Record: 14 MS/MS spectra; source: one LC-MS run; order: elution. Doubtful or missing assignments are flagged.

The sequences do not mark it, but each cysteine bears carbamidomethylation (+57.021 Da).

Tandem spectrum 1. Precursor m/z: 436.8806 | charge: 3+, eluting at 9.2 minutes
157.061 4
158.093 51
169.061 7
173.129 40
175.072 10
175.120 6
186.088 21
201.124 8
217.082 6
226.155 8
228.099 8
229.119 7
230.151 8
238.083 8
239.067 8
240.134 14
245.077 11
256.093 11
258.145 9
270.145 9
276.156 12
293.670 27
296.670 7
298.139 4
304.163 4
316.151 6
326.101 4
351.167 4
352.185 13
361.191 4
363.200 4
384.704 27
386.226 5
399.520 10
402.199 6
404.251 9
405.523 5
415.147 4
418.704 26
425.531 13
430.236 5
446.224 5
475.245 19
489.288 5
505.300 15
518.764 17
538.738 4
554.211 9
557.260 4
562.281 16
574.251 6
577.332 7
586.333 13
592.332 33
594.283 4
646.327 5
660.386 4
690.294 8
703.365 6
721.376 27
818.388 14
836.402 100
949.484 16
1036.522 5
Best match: NASSIDESTKEK (confident)
Identified fragments:
157.061 → int. SS-H2O
158.093 → a2
169.061 → b2-NH3
173.129 → int. SI-CO
175.072 → int. SS
186.088 → b2
201.124 → int. SI
217.082 → int. ES
229.119 → int. ID
230.151 → int. TK
245.077 → int. DE
256.093 → b3-NH3
258.145 → y2-H2O
276.156 → y2
296.670 → y5++
298.139 → int. SID-H2O
316.151 → int. SID
352.185 → y6-H2O++
361.191 → y6++
404.251 → y3
418.704 → y7++
446.224 → int. ESTK
475.245 → y8++
505.300 → y4
518.764 → y9++
562.281 → y10++
592.332 → y5
703.365 → y6-H2O
721.376 → y6
818.388 → y7-H2O
836.402 → y7
949.484 → y8
1036.522 → y9

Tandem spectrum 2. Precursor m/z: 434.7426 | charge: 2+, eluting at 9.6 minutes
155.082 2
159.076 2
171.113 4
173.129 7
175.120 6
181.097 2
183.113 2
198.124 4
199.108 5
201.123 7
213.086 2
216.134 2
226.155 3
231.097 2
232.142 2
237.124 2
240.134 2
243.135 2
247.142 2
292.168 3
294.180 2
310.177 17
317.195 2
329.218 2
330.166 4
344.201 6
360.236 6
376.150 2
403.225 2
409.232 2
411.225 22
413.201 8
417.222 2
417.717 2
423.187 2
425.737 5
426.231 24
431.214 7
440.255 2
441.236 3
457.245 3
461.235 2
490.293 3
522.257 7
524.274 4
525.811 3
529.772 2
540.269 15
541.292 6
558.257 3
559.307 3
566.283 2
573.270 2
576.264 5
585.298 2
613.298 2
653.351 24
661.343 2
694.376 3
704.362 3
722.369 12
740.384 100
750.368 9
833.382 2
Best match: KSIETYK (confident)
Identified fragments:
173.129 → int. SI-CO
183.113 → int. SI-H2O
198.124 → b2-H2O
199.108 → b2-NH3
201.123 → int. SI
213.086 → int. ET-H2O
216.134 → b2
231.097 → int. ET
243.135 → int. IE
292.168 → y2-H2O
310.177 → y2
329.218 → b3
330.166 → int. SIE
411.225 → y3
425.737 → prec-H2O++
426.231 → prec-NH3++
431.214 → int. SIET
440.255 → b4-H2O
441.236 → b4-NH3
522.257 → y4-H2O
540.269 → y4
559.307 → b5
653.351 → y5
694.376 → a6
704.362 → b6-H2O
722.369 → b6
740.384 → y6

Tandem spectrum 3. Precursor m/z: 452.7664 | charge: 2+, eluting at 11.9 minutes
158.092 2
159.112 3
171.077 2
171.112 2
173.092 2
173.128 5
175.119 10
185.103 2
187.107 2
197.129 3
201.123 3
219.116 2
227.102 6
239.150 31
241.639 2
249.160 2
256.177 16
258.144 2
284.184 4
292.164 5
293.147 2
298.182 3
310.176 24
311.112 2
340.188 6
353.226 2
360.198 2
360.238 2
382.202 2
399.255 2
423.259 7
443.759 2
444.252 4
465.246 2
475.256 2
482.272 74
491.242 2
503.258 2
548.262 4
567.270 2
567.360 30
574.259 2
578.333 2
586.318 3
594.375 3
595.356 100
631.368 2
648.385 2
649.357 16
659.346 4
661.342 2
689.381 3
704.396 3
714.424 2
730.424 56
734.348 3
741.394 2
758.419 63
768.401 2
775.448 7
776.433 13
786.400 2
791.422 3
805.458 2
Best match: VRPELYK (leaning)
Identified fragments:
227.102 → int. PE
239.150 → b2-NH3
241.639 → b4++
256.177 → b2
292.164 → y2-H2O
293.147 → y2-NH3
298.182 → b5++
310.176 → y2
340.188 → int. PEL
353.226 → b3
423.259 → y3
443.759 → prec-H2O++
444.252 → prec-NH3++
465.246 → b4-NH3
482.272 → b4
567.360 → a5
578.333 → b5-NH3
595.356 → b5
649.357 → y5
730.424 → a6
741.394 → b6-NH3
758.419 → b6
805.458 → y6

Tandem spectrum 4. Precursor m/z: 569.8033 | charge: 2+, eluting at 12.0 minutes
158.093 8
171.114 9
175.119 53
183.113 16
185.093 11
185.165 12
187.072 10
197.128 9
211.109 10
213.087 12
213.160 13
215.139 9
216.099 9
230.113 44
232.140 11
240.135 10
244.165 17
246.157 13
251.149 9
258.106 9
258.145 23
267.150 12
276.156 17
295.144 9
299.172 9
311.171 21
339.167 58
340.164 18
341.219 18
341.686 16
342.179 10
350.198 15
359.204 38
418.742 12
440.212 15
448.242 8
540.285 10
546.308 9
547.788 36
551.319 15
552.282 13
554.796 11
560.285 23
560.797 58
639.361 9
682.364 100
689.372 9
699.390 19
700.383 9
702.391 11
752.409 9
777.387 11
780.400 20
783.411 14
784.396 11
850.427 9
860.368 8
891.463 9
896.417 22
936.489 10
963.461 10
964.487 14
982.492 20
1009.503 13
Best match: [-17.0265]-QVQTPSRPSR (tentative)
Identified fragments:
158.093 → y1-NH3
175.119 → y1
183.113 → a2
185.093 → int. PS
211.109 → b2
230.113 → int. QT
311.171 → a3
339.167 → b3
341.686 → y6-NH3++
342.179 → y3-NH3
350.198 → y6++
359.204 → y3
440.212 → b4
560.797 → prec-H2O++
682.364 → y6-NH3
699.390 → y6
752.409 → a7
780.400 → b7
783.411 → y7-NH3
936.489 → a9
964.487 → b9

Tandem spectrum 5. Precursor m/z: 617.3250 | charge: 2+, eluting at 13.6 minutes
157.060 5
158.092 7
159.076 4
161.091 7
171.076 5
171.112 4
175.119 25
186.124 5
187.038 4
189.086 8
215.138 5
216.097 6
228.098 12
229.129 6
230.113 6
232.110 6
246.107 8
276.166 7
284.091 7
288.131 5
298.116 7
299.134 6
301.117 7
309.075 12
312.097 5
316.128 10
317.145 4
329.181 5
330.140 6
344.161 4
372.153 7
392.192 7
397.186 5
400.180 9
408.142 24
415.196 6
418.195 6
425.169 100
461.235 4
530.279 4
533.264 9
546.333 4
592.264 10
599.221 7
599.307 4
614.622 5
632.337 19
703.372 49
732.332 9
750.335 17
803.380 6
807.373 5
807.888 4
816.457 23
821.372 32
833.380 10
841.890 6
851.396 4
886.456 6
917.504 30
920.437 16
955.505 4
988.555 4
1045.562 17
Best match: TSGATIAVQETR (confident)
Identified fragments:
158.092 → y1-NH3
161.091 → a2
171.076 → b2-H2O
175.119 → y1
189.086 → b2
216.097 → int. SGA
228.098 → b3-H2O
230.113 → int. GAT
246.107 → b3
276.166 → y2
299.134 → b4-H2O
317.145 → b4
400.180 → b5-H2O
418.195 → b5
533.264 → y4
632.337 → y5
703.372 → y6
816.457 → y7
917.504 → y8
1045.562 → y10

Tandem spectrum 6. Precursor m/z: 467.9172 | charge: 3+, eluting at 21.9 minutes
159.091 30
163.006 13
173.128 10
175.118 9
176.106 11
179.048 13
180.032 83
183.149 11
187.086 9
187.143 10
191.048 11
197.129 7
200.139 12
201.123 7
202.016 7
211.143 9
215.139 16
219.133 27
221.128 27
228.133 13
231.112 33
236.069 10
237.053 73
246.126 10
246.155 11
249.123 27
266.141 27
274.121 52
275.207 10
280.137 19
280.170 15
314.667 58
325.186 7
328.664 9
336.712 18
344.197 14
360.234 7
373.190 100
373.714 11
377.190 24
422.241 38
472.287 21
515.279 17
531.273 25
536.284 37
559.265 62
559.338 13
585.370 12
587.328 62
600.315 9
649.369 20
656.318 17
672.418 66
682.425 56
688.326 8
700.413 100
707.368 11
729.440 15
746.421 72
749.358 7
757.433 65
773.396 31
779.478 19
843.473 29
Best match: DIQEIGPINM[+15.9949]KK (leaning)
Identified fragments:
201.123 → a2
275.207 → y2
325.186 → y5++
373.714 → y6++
422.241 → y3
472.287 → y4-CH4SO
536.284 → y4
585.370 → y5-CH4SO
649.369 → y5
656.318 → b6
682.425 → y6-CH4SO
746.421 → y6

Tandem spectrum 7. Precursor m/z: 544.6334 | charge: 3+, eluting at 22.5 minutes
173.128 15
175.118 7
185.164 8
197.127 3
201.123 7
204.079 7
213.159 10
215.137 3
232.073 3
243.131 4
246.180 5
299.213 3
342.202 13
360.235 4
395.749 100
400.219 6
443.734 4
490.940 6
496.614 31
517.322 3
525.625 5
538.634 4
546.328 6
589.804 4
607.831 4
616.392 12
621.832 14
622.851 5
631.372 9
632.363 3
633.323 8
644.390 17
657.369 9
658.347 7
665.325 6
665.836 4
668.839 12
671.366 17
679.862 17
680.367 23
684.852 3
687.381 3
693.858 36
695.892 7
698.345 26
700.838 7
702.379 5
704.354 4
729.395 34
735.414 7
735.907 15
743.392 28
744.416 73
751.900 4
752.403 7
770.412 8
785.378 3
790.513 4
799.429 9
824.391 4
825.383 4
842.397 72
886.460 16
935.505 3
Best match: GSPESLRDIRGFAVK (fairly confident)
Identified fragments:
173.128 → int. SL-CO
201.123 → int. SL
246.180 → y2
395.749 → y7++
496.614 → y13+++
525.625 → y14+++
538.634 → prec-H2O+++
622.851 → y11-NH3++
631.372 → y11++
684.852 → b13-H2O++
687.381 → y12-NH3++
693.858 → b13++
695.892 → y12++
698.345 → int. PESLRD
735.414 → y13-H2O++
735.907 → y13-NH3++
743.392 → b14++
744.416 → y13++
824.391 → b8-H2O
842.397 → b8

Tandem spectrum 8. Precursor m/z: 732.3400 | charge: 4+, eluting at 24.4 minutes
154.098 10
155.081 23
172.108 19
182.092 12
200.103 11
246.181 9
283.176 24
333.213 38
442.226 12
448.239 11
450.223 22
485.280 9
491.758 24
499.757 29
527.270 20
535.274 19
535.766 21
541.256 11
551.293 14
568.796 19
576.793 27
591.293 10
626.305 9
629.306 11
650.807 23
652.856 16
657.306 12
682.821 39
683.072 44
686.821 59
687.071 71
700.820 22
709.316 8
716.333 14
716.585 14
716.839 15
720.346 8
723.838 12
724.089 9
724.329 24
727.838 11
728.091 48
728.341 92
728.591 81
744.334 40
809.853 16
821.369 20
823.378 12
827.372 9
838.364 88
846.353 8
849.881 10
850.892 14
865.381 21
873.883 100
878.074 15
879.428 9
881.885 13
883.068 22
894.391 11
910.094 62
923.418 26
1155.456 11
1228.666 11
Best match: no reliable match

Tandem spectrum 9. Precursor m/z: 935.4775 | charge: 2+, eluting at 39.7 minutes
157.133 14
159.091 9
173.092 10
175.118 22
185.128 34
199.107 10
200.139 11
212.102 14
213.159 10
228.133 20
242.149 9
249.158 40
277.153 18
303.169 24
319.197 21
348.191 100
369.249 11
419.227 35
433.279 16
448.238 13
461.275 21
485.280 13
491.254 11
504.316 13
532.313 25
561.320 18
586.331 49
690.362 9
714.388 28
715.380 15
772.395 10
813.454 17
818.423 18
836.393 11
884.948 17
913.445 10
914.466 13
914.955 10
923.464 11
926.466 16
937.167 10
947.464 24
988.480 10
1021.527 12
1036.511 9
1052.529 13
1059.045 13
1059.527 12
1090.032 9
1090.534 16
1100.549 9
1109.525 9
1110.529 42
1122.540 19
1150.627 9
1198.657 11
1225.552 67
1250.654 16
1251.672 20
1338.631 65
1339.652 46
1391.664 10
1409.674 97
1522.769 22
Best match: LAYIALDYEQELETAK (confident)
Identified fragments:
157.133 → a2
173.092 → int. TA
185.128 → b2
200.139 → y2-H2O
249.158 → int. YI-CO
277.153 → int. YI
319.197 → y3
348.191 → b3
419.227 → int. AYIA
433.279 → a4
448.238 → y4
461.275 → b4
504.316 → a5
532.313 → b5
561.320 → y5
690.362 → y6
818.423 → y7
926.466 → prec-H2O++
947.464 → y8
1052.529 → b9
1110.529 → y9
1225.552 → y10
1338.631 → y11
1391.664 → y12-H2O
1409.674 → y12
1522.769 → y13

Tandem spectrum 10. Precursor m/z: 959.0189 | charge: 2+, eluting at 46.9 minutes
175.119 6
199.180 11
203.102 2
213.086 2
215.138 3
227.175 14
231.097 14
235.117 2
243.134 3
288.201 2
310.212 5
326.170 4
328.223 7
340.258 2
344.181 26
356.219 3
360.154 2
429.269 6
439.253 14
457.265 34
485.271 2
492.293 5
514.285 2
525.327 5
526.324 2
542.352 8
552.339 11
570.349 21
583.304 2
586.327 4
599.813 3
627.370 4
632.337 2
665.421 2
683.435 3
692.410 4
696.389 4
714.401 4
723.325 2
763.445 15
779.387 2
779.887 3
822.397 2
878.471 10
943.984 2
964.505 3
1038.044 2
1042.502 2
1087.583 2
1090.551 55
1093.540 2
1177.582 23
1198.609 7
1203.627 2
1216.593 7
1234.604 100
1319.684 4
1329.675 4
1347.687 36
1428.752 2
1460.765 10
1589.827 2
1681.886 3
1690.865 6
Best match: LITELIGSPDDASLGFLR (tentative); or IITELIGSPDDASLGFLR (tentative)
Identified fragments (top candidate):
175.119 → y1
199.180 → a2
203.102 → int. TE-CO
213.086 → int. PD
215.138 → int. IT
227.175 → b2
231.097 → int. TE
243.134 → int. EL
288.201 → y2
310.212 → b3-H2O
326.170 → int. ITE-H2O
328.223 → b3
344.181 → int. ITE
356.219 → int. ELI
429.269 → a4
439.253 → b4-H2O
457.265 → b4
492.293 → y4
542.352 → a5
552.339 → b5-H2O
570.349 → b5
665.421 → b6-H2O
683.435 → b6
692.410 → y6
763.445 → y7
878.471 → y8
1090.551 → y10
1177.582 → y11
1216.593 → y12-H2O
1234.604 → y12
1329.675 → y13-H2O
1347.687 → y13
1460.765 → y14
1589.827 → y15
1690.865 → y16

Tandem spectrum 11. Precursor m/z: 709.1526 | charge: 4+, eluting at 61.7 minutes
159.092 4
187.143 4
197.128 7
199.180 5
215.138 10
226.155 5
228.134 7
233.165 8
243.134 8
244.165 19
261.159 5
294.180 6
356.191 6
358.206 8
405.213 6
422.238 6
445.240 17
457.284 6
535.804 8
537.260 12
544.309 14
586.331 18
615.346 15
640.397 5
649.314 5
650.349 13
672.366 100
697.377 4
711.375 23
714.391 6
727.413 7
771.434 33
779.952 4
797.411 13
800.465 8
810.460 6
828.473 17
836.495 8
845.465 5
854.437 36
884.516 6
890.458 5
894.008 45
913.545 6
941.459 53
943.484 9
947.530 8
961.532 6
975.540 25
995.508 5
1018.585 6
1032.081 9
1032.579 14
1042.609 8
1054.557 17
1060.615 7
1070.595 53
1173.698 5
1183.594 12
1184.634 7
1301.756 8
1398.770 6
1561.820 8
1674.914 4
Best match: FLKPSVAGFLLQKELDYLVGAVSNPK (confident)
Identified fragments:
215.138 → int. EL-CO
226.155 → y2-H2O
228.134 → int. VAG
233.165 → a2
243.134 → int. EL
244.165 → y2
261.159 → b2
358.206 → y3
445.240 → y4
544.309 → y5
615.346 → y6
672.366 → y7
771.434 → y8
779.952 → b14++
800.465 → b8
836.495 → b15++
884.516 → y9
894.008 → b16++
947.530 → b9
975.540 → b17++
1032.081 → b18++
1032.579 → b18++ iso1
1042.609 → b10-H2O
1060.615 → b10
1173.698 → b11
1301.756 → b12

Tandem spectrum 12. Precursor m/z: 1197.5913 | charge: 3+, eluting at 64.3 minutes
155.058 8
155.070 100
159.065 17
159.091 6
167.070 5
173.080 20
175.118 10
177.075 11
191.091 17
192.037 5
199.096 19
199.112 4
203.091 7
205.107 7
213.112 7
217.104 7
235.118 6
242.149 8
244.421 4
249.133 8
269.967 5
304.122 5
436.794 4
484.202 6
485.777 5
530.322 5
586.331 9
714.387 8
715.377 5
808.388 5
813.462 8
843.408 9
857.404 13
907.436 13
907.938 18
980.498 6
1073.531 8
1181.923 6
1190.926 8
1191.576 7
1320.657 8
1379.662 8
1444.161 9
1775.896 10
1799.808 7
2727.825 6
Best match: not identified

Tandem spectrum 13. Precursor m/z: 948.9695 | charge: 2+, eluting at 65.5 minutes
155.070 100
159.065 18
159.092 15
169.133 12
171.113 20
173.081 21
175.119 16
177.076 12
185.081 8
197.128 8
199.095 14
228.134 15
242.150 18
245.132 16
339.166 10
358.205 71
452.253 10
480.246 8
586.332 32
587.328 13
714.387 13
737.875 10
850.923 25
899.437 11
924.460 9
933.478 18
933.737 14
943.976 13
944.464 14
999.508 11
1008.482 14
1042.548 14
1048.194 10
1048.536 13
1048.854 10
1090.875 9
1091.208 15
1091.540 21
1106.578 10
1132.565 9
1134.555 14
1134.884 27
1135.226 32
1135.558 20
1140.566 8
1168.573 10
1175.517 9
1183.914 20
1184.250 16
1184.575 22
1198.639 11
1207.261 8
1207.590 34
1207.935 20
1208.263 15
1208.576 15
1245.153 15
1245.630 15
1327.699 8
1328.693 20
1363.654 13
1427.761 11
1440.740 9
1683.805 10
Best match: not identified

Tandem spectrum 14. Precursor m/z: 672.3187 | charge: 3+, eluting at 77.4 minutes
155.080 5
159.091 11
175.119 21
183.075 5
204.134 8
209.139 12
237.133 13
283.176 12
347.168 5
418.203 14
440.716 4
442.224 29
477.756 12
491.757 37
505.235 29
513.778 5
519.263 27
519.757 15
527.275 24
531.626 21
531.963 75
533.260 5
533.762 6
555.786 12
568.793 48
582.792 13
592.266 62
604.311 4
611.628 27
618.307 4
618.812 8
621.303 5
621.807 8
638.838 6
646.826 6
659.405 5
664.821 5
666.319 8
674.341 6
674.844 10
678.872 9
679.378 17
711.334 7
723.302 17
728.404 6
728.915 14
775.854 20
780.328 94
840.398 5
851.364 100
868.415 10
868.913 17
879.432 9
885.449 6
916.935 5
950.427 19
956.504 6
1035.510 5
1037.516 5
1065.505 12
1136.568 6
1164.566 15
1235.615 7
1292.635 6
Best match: no peptide assigned

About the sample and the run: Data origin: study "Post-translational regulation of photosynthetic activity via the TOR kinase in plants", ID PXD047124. The origin of the sample is Nicotiana benthamiana. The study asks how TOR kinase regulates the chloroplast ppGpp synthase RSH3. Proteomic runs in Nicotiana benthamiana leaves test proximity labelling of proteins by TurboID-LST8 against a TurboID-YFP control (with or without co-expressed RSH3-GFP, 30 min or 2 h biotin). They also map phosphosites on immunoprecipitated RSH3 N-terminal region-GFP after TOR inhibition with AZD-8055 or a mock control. Recorded for this sample: material: leaf; treatment: vehicle (DMSO). Proteolytic enzyme: trypsin. Setup: Q Exactive, HCD.